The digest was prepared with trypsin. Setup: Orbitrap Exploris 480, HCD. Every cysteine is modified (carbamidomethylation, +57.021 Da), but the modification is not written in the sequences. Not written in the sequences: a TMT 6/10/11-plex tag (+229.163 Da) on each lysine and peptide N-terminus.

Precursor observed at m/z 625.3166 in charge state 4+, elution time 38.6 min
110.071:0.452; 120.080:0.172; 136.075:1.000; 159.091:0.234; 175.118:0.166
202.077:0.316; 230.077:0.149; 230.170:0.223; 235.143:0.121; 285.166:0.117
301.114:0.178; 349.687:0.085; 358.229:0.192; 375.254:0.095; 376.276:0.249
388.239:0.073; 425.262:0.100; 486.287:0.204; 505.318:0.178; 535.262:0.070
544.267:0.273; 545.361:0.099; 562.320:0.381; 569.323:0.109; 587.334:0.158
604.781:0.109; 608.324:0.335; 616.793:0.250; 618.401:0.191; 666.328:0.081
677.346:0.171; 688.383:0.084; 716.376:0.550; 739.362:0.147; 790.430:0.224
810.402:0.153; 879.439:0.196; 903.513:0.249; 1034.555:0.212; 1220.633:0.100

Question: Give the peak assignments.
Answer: 175.118 y1+ +R, 425.262 y3+ +HI, 562.320 y4+ +H, 677.346 y5+ +D, 790.430 y6+ +L, 903.513 y7+ +L, 1034.555 y8+ +M, 1220.633 y9+ +W, 810.402 y13++, 358.229 b1+ +Q, 486.287 b2+ +Q, 587.334 b3+ +T, 716.376 b4+ +E, 879.439 b5+ +Y, 569.323 b3-H2O+, 688.383 a4+, 230.077 internal ND, 301.114 internal NDA, 110.071 immonium H, 136.075 immonium Y, 159.091 immonium W, 230.170 tag ion

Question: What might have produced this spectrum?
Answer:
1) QQTEYVNDAWMLLDHHIR (firm, 99%)

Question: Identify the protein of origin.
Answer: Acyl-CoA thioesterase (EU348_05675, A0A411DK18, Chryseobacterium indologenes), residues 44 to 61.